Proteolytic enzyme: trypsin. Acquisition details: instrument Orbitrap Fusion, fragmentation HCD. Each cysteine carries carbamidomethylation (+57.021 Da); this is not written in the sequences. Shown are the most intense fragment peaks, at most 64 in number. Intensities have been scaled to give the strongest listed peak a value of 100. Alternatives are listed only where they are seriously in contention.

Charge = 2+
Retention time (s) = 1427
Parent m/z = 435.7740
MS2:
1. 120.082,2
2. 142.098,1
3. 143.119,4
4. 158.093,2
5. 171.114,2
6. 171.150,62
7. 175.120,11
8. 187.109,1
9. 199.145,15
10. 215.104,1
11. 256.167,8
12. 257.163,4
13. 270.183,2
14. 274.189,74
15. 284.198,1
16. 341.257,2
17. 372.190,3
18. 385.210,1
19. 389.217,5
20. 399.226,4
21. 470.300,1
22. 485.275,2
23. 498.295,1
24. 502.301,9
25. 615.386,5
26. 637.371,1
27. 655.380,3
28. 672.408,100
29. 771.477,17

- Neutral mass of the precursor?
  Taking the proton mass 1.00728 off the m/z and then multiplying by 2 gives 869.533 Da.

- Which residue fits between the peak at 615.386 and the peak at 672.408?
  The residue mass of glycine (G) is 57.021, which matches the gap of 57.022.

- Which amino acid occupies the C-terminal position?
  R (arginine).

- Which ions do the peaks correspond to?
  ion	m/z
y1	175.120
y2	274.189
y3	389.217
y4	502.301
y5	615.386
y6	672.408
y7	771.477
b2	199.145
b3	256.167
y1-NH3	158.093
y2-NH3	257.163
y3-NH3	372.190
y4-NH3	485.275
y6-NH3	655.380
a2	171.150
internal GL-CO	143.119
internal GL	171.114
internal DV-CO	187.109
internal DV	215.104
internal VGL	270.183
internal GLL	284.198
internal GLLD	399.226

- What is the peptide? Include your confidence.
  VVGLLDVR (confident)

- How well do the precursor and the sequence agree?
  The theoretical value, m/z 435.7740, yields a relative error of 0.0 ppm.

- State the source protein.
  DNA gyrase subunit A (gyrA, Q1PZI6, Kuenenia stuttgartiensis), residues 747 to 754.